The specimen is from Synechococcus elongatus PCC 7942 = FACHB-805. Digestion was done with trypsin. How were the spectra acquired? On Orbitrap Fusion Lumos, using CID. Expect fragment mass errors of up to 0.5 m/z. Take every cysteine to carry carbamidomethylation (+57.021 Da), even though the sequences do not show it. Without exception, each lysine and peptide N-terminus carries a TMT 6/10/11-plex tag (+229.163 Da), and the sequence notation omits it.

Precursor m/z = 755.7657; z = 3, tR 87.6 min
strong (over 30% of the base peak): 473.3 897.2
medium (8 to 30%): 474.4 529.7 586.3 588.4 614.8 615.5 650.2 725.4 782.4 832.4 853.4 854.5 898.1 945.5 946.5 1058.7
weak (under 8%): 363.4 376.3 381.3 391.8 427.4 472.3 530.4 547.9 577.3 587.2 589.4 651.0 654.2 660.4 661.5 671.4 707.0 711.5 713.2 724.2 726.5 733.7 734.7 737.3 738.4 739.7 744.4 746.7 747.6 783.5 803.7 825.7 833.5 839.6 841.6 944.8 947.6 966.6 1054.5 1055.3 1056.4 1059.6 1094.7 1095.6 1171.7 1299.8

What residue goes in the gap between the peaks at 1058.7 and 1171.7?
The two peaks differ by 113.0; this matches leucine or isoleucine (L/I), residue mass 113.1.

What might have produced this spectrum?
SVEDTAILLGAIAGHDPK
Estimated probability: 99%

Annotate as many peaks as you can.
y2 at 473.3, b16 2+ at 897.2, y2 13C at 474.4, b10 2+ at 614.8, y6 at 853.4, y5 at 782.4, b7 or b17 2+ at 945.5, y4 at 725.4, b6 at 832.4, y3 at 588.4, b9 2+ at 586.3, b8 at 1058.7, y6 13C at 854.5, b6 13C at 833.5, y5 13C at 783.5, y9 at 1094.7, b4 at 660.4, b12 2+ at 707.0, b9 at 1171.7, b15 2+ at 839.6, b8 13C at 1059.6, b11 at 1299.8, y1 at 376.3, y7 at 966.6, y14 2+ at 803.7, y9 2+ at 547.9, y4 13C at 726.5, y3 13C at 589.4, y5 2+ at 391.8, y9 13C at 1095.6

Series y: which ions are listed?
y1, y2, y3, y4, y5, y6, y7, y9 and y14.

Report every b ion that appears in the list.
b4, b6, b8, b9, b10, b11, b12, b15 and b16.